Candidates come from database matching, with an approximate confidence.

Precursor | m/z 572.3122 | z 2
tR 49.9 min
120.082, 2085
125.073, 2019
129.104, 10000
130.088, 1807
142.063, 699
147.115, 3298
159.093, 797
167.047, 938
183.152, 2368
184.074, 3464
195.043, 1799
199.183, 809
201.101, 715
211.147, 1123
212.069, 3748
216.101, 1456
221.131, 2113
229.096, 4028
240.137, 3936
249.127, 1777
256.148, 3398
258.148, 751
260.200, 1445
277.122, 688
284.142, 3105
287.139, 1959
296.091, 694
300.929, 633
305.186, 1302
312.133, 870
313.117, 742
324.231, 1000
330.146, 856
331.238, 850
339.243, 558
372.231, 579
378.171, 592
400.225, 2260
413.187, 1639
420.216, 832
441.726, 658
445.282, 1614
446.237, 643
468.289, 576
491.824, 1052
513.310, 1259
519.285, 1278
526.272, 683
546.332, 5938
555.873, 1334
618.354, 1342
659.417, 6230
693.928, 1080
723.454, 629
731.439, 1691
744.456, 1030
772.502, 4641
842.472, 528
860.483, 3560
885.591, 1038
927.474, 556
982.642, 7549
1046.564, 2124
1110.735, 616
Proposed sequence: PWELVVDSAK
How sure: 0.99
Precursor mass error: +11.1 ppm
Share of listed intensity explained: 31%
Residues whose order the peaks leave open: S8-A9
Peak identities: 129.104: y1-H2O, 130.088: y1-NH3, 147.115: y1, 159.093: imm W, 256.148: a2, 284.142: b2, 305.186: y3, 413.187: b3, 420.216: y4, 519.285: y5, 526.272: b4, 618.354: y6, 731.439: y7, 842.472: y8-H2O, 860.483: y8, 1046.564: y9

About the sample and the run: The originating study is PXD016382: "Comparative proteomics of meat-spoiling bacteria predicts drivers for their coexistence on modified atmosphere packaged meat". Recorded for this sample: material: bacterial cells; medium: meat simulation medium; time: exponential growth phase. Proteins were proteolysed with trypsin. Peptides were fragmented with HCD and the spectra were recorded on Q Exactive HF-X.